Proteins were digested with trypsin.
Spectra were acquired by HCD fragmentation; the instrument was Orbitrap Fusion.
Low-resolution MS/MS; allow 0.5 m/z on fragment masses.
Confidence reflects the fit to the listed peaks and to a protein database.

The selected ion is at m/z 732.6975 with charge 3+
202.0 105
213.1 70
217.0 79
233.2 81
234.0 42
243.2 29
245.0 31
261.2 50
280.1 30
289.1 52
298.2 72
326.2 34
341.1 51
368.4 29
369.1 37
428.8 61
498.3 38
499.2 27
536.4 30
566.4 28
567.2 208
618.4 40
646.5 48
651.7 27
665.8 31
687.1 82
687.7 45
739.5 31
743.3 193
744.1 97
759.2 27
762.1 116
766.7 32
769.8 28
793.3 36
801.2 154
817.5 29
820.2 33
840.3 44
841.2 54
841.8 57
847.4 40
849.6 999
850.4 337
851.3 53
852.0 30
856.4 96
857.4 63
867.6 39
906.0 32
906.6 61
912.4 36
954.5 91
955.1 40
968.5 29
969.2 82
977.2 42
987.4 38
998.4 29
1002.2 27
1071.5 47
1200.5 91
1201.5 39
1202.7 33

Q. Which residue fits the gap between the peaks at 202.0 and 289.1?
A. That is a gap of 87.1, so it matches serine (S) (residue mass 87.0).

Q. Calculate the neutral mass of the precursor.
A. The calculation (m/z − 1.00728) × 3 returns 2195.071 Da.

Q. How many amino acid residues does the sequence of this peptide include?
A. Peptide length = 20 residues.

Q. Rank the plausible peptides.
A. SNSPLPDLGDENTPLKEVDR, probability 0.99

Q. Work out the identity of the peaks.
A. b2+ = 202.0; a3+ = 261.2; b3+ = 289.1; b4-NH3+ = 369.1; y12++ = 687.1; y13++ = 743.3; y14++ = 801.2; y15++ = 849.6; y7+ = 856.4; y7+ M+1 = 857.4; y16++ = 906.0; y17++ or b18++ = 954.5; y9+ = 1071.5; y10+ = 1200.5; y10+ M+1 = 1201.5

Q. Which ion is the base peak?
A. What appears at m/z 849.6 is y15++, namely the last 15 residues (PDLGDENTPLKEVDR), charge 2+.

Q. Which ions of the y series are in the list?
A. y7, y9, y10, y12, y13, y14, y15 and y16.

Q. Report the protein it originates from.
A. Uncharacterized protein (AXX17_At5g05610, A0A178UFW7), residues 212 to 231 (not unique: other genes encoding it, 2).

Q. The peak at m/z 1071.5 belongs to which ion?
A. Assignment for m/z 1071.5: y9+, i.e. the last 9 residues (NTPLKEVDR), charge 1+.